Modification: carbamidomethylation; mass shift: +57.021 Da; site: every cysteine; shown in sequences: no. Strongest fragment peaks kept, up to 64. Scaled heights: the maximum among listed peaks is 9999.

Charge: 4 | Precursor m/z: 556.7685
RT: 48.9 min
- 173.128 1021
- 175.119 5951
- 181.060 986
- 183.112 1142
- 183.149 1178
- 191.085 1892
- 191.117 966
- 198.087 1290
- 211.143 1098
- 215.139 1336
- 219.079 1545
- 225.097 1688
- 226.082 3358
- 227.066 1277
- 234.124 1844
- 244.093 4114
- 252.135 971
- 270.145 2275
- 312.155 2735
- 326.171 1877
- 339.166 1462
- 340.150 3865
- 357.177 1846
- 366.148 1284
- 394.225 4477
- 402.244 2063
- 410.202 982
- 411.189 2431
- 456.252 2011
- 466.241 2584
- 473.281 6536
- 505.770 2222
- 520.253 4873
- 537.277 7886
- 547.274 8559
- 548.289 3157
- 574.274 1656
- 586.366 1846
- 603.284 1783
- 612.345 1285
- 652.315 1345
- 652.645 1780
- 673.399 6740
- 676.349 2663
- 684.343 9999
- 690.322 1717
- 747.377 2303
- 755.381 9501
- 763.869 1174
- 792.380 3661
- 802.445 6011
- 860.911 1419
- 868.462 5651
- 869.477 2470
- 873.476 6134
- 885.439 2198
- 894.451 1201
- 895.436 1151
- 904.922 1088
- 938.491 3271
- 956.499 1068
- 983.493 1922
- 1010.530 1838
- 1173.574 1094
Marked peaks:
175.119	y1
252.135	b2-18
270.145	b2
402.244	y3
456.252	y4-17
473.281	y4
505.770	y9(2+)
574.274	y15(3+)
586.366	y5
603.284	y16(3+)
652.315	y17(3+)
652.645	y17(3+)+i
673.399	y6
690.322	y18(3+)
763.869	y13(2+)
792.380	y14(2+)
802.445	y7
860.911	y15(2+)
873.476	y8
1010.530	y9
Leading candidate: [Acetyl]-LNFSHGSHEYHAESIANIR
Confidence in the match: fair, 80%
Next best: none close
Precursor neutral mass: 2223.045 Da

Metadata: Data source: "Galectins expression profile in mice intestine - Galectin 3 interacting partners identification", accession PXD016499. organism=Mus musculus. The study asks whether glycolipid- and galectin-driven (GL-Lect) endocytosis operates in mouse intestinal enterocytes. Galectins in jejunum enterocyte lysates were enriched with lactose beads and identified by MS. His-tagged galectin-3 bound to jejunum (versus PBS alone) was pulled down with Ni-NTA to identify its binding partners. The sample: strain: C57BL/6; material: jejunum enterocytes. enzyme=trypsin. The technique used to fragment the peptides was HCD.